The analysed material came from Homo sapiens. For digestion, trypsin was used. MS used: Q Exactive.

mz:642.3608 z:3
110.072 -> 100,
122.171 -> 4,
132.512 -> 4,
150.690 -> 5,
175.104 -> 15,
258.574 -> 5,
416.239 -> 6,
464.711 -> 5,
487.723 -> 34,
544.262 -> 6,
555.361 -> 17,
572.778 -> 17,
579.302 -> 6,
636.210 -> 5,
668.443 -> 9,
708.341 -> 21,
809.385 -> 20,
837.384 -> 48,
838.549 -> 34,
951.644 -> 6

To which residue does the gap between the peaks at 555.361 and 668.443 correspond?
The spacing comes out at 113.082. That corresponds to leucine or isoleucine (L/I), residue mass 113.084.

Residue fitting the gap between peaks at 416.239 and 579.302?
The separation is 163.063, consistent with tyrosine (Y) at residue mass 163.063.

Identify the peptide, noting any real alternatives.
(+229.16)-GEYEEHLGILGPIIR [near certain]

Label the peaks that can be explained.
110.072 immonium H, 416.239 b2, 487.723 b6^2, 544.262 b7^2, 555.361 y5, 572.778 b8^2, 579.302 b3, 668.443 y6, 708.341 b4, 809.385 a5, 837.384 b5, 838.549 y8, 951.644 y9

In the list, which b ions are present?
b2, b3, b4, b5, b6, b7 and b8.

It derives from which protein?
Coagulation factor V (F5, P12259), residues 1635 to 1649.

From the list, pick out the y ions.
y5, y6, y8 and y9.